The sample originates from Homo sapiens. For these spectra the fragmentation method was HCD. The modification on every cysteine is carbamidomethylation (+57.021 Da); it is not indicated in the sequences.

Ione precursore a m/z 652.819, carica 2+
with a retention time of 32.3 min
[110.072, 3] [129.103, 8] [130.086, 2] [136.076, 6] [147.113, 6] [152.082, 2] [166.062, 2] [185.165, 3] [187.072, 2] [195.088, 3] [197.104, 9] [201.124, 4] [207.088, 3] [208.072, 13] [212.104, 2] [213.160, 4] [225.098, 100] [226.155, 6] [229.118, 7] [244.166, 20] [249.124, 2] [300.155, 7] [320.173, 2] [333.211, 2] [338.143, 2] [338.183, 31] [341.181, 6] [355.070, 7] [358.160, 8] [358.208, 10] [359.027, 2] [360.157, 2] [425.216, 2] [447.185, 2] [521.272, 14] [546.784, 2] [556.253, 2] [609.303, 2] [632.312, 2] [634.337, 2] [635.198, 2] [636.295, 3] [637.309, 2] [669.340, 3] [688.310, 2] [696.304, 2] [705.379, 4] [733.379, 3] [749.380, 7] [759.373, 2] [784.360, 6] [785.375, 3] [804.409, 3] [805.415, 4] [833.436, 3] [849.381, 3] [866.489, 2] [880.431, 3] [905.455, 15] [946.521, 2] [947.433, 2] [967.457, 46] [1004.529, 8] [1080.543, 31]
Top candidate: SHISMLDYNPK (prob. 99%)
Modifications: none; Monoisotopic mass: 1303.6231 Da; Explained intensity: 73%; Bonds covered: 10 of 10; Organism: Homo sapiens; Order not fixed by the main ion series: none
Annotation:
* 147.113 = y1 +K
* 244.166 = y2 +P
* 358.208 = y3 +N
* 521.272 = y4 +Y
* 636.295 = y5 +D
* 749.380 = y6 +L
* 880.431 = y7 +M
* 967.457 = y8 +S
* 1080.543 = y9 +I
* 609.303 = y10++ +H
* 225.098 = b2 +SH
* 338.183 = b3 +I
* 425.216 = b4 +S
* 556.253 = b5 +M
* 669.340 = b6 +L
* 784.360 = b7 +D
* 947.433 = b8 +Y
* 129.103 = y1-H2O
* 130.086 = y1-NH3
* 226.155 = y2-H2O
* 341.181 = y3-NH3
* 207.088 = b2-H2O
* 320.173 = b3-H2O
* 197.104 = a2
* 201.124 = IS internal
* 212.104 = NP internal
* 229.118 = LD internal
* 360.157 = MLD internal
* 110.072 = imm. H
* 136.076 = imm. Y